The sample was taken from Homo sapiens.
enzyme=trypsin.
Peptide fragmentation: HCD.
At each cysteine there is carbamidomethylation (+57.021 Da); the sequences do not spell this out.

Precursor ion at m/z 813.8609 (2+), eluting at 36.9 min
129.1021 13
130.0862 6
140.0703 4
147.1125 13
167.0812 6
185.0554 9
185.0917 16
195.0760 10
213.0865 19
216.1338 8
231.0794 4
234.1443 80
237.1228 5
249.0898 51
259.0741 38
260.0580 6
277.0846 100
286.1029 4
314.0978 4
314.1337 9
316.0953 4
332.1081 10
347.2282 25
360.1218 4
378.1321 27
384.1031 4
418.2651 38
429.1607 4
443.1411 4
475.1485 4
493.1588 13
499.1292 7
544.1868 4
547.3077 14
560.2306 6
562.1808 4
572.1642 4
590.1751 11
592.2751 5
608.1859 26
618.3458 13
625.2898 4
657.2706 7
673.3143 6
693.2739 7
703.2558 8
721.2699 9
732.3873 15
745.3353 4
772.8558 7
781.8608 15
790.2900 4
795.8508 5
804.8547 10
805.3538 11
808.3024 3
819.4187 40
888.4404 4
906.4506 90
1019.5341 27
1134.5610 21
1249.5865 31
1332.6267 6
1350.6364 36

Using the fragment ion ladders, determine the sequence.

The neutral mass calculated from the precursor m/z 813.8609 and charge 2+ is 1625.707 Da.

The y-ion series, read from the C-terminus, with a start of 19.018 (water plus a proton):
y1 147.1125: +128.0947 = K
y2 234.1443: +87.0318 = S
y3 347.2282: +113.0839 = L/I
y4 418.2651: +71.0369 = A
y5 547.3077: +129.0426 = E
y6 618.3458: +71.0381 = A
y7 732.3873: +114.0415 = N
y8 819.4187: +87.0314 = S
y9 906.4506: +87.0319 = S
y10 1019.5341: +113.0835 = L/I
y11 1134.5610: +115.0269 = D
y12 1249.5865: +115.0255 = D
y13 1350.6364: +101.0499 = T
Interval from the last y ion to the full peptide (MH+): 276.08 = a mass that would fit E + M(+15.99)

b-ion ladder, read starting at the N-terminus, from a single proton (1.007):
b2 277.0846: +276.0773 = a mass that would fit E + M(+15.99)
b3 378.1321: +101.0475 = T
b4 493.1588: +115.0267 = D
b5 608.1859: +115.0271 = D
b6 721.2699: +113.0840 = L/I
b7 808.3024: +87.0325 = S

That gives [276.0773 Da]TDDLSSNAEALSK; these steps do not settle the rest. L is written for L/I.

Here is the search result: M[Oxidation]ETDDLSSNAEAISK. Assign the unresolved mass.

276.0773: M[Oxidation]E, 276.078 by calculation
The peptide's calculated mass is 1625.709 Da.

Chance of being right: 0.98
Annotated peaks:
129.1021  y1-H2O
130.0862  y1-NH3
147.1125  y1
213.0865  b2-CH4SO
216.1338  y2-H2O
234.1443  y2
249.0898  a2
259.0741  b2-H2O
277.0846  b2
314.0978  int TDD-H2O
314.1337  b3-CH4SO
332.1081  int TDD
347.2282  y3
360.1218  b3-H2O
378.1321  b3
418.2651  y4
429.1607  b4-CH4SO
475.1485  b4-H2O
493.1588  b4
544.1868  b5-CH4SO
547.3077  y5
590.1751  b5-H2O
608.1859  b5
618.3458  y6
657.2706  b6-CH4SO
693.2739  a6
703.2558  b6-H2O
721.2699  b6
732.3873  y7
781.8608  p-CH4SO(2+)
790.2900  b7-H2O
804.8547  p-H2O(2+)
805.3538  p-NH3(2+)
808.3024  b7
819.4187  y8
888.4404  y9-H2O
906.4506  y9
1019.5341  y10
1134.5610  y11
1249.5865  y12
1332.6267  y13-H2O
1350.6364  y13